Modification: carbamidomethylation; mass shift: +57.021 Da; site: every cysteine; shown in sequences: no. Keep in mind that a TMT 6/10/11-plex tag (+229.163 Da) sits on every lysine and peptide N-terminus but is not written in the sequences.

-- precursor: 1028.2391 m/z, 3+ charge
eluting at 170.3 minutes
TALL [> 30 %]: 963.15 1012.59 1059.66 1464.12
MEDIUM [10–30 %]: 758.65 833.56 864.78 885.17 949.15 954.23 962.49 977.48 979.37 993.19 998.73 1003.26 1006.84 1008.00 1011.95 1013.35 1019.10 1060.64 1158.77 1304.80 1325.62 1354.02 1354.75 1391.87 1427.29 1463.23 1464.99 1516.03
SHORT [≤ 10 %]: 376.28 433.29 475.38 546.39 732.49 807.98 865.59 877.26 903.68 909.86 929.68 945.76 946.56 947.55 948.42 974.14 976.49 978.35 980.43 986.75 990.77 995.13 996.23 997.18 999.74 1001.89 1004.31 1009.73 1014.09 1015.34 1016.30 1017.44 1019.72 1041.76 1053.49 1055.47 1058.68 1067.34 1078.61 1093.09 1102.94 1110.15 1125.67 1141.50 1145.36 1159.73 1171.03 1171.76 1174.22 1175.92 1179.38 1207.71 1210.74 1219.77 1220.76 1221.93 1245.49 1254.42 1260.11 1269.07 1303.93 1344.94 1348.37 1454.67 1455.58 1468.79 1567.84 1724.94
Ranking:
1. ASSTCQLTFENVKVPETSVLGK 0.99
Modifications: only the fixed ones | Elemental formula: C127[13C]12H231N30[15N]3O42S | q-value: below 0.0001 | Source protein: Short/branched chain specific acyl-CoA dehydrogenase, mitochondrial (Acadsb, P70584) | Position in protein: 257-278 | Taxon: Rattus norvegicus | Order not shown by the fragments: none
Interpreted peaks: 376.28: y1, 433.29: y2, 475.38: b3, 546.39: y3, 732.49: y5, 758.65: y10²⁺, 807.98: y11²⁺, 833.56: y6, 929.68: y13²⁺, 954.23: b13-H2O²⁺, 962.49: y7, 963.15: b13²⁺, 977.48: b7, 978.35: b7 M+1, 1003.26: y14²⁺, 1012.59: b14²⁺, 1041.76: y8-H2O, 1059.66: y8, 1060.64: y8 M+1, 1078.61: b8, 1110.15: y16²⁺, 1125.67: b16²⁺, 1158.77: y9, 1159.73: y9 M+1, 1174.22: y17²⁺, 1207.71: b9-H2O, 1219.77: b18²⁺, 1254.42: y18²⁺, 1269.07: b19²⁺, 1304.80: y19²⁺, 1325.62: b20²⁺, 1348.37: y20²⁺, 1354.75: b10, 1391.87: y21²⁺, 1468.79: b11, 1516.03: y10, 1567.84: b12

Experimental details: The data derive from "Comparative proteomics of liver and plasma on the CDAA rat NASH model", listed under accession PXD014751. Derived from Rattus norvegicus. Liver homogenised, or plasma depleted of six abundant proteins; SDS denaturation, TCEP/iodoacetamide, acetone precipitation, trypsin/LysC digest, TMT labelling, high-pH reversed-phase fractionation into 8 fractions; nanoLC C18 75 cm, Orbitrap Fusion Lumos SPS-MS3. Recorded for this sample: strain: Han Wistar (RjHan:WI); time: 12 weeks on diet; diet: CDAA and CSAA animals mixed in one TMT plex. The digest was prepared with trypsin. Acquired on Orbitrap Fusion Lumos with CID. Low-resolution MS/MS; allow 0.5 m/z on fragment masses.